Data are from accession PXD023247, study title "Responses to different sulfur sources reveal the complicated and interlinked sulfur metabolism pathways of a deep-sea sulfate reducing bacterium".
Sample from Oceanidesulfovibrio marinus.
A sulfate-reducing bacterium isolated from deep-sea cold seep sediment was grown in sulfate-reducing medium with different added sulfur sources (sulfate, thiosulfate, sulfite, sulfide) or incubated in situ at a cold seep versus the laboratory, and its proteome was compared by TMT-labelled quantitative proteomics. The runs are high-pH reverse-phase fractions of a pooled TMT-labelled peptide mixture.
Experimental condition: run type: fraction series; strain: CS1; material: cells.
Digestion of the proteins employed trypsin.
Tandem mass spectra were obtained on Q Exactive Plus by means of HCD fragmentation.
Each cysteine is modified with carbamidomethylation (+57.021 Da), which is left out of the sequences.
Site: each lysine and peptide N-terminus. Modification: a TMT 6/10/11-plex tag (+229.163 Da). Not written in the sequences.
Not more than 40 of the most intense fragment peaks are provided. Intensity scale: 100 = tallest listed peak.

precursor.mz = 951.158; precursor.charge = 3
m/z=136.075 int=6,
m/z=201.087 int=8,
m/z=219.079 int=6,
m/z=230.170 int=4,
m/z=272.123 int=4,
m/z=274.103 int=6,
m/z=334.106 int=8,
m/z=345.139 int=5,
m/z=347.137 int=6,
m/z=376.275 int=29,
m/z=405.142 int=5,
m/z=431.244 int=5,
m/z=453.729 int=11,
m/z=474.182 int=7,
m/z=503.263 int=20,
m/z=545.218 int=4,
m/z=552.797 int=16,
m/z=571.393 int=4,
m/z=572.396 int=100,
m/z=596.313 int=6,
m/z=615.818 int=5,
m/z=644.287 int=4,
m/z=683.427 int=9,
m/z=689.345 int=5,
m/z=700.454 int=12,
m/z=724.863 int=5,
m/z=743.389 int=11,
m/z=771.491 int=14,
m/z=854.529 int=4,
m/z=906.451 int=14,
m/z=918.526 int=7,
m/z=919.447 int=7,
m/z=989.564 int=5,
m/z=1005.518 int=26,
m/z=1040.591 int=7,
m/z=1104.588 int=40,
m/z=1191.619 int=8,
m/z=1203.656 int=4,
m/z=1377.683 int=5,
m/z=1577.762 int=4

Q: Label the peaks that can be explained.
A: 376.275 y1; 572.396 y3; 700.454 y4; 771.491 y5; 918.526 y6; 989.564 y7; 552.797 y8++; 1203.656 y9; 431.244 b2; 743.389 b5; 906.451 b6; 1005.518 b7; 1104.588 b8; 1191.619 b9; 1377.683 b11; 1577.762 b13; 683.427 y4-NH3; 854.529 y6-CH4SO; 1040.591 y8-CH4SO; 201.087 int(EA); 219.079 int(AM(ox)); 272.123 int(SPS); 274.103 int(SGE); 334.106 int(DAM(ox)); 345.139 int(SGEA); 347.137 int(M(ox)AQ); 405.142 int(DAM(ox)A); 136.075 imm. Y; 230.170 intact tag

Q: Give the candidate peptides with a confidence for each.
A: NSPSQYVVSGEAEAVDAM(ox)AQPVK (prob. 99%)

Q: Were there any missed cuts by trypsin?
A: No.